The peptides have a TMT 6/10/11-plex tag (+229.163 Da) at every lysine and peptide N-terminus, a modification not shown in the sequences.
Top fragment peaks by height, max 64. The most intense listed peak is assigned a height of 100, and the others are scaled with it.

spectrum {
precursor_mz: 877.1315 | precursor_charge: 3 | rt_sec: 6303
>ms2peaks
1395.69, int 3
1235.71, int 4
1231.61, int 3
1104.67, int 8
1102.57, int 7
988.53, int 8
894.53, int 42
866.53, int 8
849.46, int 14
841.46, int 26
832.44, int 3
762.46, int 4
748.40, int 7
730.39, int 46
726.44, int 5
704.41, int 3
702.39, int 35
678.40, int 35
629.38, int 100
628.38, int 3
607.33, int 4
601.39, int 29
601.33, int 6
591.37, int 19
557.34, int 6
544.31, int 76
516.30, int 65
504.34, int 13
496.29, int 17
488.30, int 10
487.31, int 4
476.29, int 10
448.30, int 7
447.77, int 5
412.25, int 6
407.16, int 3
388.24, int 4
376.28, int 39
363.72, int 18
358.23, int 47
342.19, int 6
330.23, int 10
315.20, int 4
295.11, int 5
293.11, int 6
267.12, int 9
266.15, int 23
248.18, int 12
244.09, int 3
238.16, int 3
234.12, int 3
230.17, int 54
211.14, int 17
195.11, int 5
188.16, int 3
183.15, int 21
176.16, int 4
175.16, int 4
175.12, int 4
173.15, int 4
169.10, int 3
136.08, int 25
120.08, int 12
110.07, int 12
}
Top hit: TGQIPPAPIMYENFYSSQK
Probability correct: 99%
Mods: only the fixed ones | Elemental formula: C115[13C]8H187N25[15N]2O34S | Theoretical neutral mass: 2628.3664 Da | Matched intensity: 63% | Cleavages seen: 15 of 18 | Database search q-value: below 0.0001 | Source protein: Proline-serine-threonine phosphatase-interacting protein 2 (PSTPIP2, Q9H939) | Residues: 274-292 | Protein's organism: Homo sapiens | Measured neutral mass: 2628.373 Da
Fragment assignments: imm. F = 120.08 | imm. Y = 136.08 | internal-PA = 169.10 | internal-IP-28 = 183.15 | internal-PP = 195.11 | internal-IP = 211.14 | tag ion = 230.17 | internal-EN = 244.09 | internal-PPA = 266.15 | internal-MY-28 = 267.12 | internal-YE = 293.11 | internal-MY = 295.11 | internal-PIM = 342.19 | y1 = 376.28 | b2 = 388.24 | internal-YEN = 407.16 | internal-PPAPI = 476.29 | y2-17 = 487.31 | a3 = 488.30 | y2 = 504.34 | b3 = 516.30 | y3 = 591.37 | a4 = 601.39 | internal-PPAPIM = 607.33 | b4 = 629.38 | y4 = 678.40 | b5 = 726.44 | y5 = 841.46 | a7 = 866.53 | b7 = 894.53 | y6 = 988.53 | y7 = 1102.57 | b9 = 1104.67 | y8 = 1231.61 | b10 = 1235.71

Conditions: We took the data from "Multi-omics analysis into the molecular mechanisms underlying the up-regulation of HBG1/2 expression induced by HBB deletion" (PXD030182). Derived from Homo sapiens. The sample: strain: HUDEP2; material: cells; mixed conditions: wild type and HBB knockout. The digestion used trypsin. Spectra were recorded on LTQ Orbitrap using HCD fragmentation.